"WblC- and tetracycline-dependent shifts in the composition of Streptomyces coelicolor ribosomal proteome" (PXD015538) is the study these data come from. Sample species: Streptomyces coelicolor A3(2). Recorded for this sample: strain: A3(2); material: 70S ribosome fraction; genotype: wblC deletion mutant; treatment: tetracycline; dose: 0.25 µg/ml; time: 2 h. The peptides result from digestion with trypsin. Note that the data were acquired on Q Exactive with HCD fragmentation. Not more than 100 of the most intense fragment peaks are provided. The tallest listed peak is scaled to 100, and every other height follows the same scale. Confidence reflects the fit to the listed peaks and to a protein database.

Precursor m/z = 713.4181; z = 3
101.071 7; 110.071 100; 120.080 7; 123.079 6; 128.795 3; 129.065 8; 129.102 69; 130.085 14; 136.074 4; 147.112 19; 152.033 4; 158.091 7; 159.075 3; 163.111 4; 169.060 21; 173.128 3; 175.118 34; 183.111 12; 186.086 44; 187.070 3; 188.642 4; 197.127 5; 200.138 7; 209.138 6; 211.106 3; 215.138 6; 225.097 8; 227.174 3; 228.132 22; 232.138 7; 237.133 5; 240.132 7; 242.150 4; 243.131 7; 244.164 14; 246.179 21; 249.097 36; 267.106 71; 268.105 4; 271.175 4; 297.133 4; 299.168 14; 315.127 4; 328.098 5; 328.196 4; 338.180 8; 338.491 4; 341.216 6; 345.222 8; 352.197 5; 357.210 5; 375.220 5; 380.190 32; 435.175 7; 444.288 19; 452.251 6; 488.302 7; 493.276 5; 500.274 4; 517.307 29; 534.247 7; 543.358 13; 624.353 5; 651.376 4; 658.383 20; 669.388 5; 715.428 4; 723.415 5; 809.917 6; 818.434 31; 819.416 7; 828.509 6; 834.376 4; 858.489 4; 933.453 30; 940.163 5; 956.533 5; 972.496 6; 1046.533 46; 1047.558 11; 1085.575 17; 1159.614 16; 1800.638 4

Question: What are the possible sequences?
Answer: GQLEKLTGKQVQLNILEVK [confident, 99%]

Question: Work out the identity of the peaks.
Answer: imm. Q (101.071), y1-H2O (129.102), y1-NH3 (130.085), y1 (147.112), a2 (158.091), b2-NH3 (169.060), b2 (186.086), y2 (246.179), a3 (271.175), b3 (299.168), y3-H2O (357.210), y3 (375.220), y4 (488.302), b6-H2O (651.376), b6 (669.388), y6 (715.428), y7 (828.509)

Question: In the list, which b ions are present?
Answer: b2, b3 and b6.

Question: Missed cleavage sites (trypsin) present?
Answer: 2; cleavage was missed after K5 and K9.

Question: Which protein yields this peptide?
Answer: Small ribosomal subunit protein uS3 (rpsC, Q9L0D4), residues 88 to 106.

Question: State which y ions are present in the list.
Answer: y1, y2, y3, y4, y6 and y7.